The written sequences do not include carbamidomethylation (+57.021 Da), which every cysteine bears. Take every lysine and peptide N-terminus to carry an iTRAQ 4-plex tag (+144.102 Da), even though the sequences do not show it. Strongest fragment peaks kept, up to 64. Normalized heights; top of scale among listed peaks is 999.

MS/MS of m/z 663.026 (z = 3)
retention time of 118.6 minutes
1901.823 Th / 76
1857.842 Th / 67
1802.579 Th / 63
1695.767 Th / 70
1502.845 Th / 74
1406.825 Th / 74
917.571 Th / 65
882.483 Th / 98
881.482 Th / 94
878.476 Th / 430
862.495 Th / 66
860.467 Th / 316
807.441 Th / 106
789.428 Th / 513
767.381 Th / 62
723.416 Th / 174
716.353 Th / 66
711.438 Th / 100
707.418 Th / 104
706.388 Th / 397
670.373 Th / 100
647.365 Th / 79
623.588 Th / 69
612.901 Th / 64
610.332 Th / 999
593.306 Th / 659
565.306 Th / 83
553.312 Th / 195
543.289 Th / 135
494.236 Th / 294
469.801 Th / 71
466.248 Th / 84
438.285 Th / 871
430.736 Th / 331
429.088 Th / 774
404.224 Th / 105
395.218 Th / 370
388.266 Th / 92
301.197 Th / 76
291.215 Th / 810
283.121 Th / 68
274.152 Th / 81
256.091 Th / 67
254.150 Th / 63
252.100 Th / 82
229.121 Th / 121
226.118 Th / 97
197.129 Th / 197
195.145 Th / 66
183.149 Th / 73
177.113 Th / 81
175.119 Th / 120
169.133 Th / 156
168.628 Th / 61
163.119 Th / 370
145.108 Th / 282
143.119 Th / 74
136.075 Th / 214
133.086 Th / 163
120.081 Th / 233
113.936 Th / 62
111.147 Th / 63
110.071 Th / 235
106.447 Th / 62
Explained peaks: 120.081 [imm(F)], 136.075 [imm(Y)], 274.152 [b1], 291.215 [y1], 404.224 [y6-17(2+)], 438.285 [y2], 494.236 [b3], 553.312 [y3], 565.306 [a4], 593.306 [b4], 610.332 [y4], 706.388 [b5], 723.416 [y5], 789.428 [b6-18], 807.441 [b6], 860.467 [b7-18], 878.476 [b7], 881.482 [y7], 882.483 [y7 isotope]
Rank 1: EGYVLTAVEGTIGDFK (prob. 99%)
Mods: only the fixed ones; Theoretical neutral mass: 1986.0553 Da; Backbone bonds with an ion: 12 of 15; Measured neutral mass: 1986.056 Da; Order not fixed by the main ion series: G2-Y3, V8-E9, G10-T11

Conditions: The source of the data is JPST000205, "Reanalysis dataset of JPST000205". In terms of species, the sample is from Homo sapiens. Sample details: strain: HCT116; material: cells; health: colorectal cancer; itraq mix: metastatic clone (116, 117) vs non-metastatic parent clone (114, 115). Proteolytic enzyme: trypsin. Acquired on LTQ Orbitrap Velos.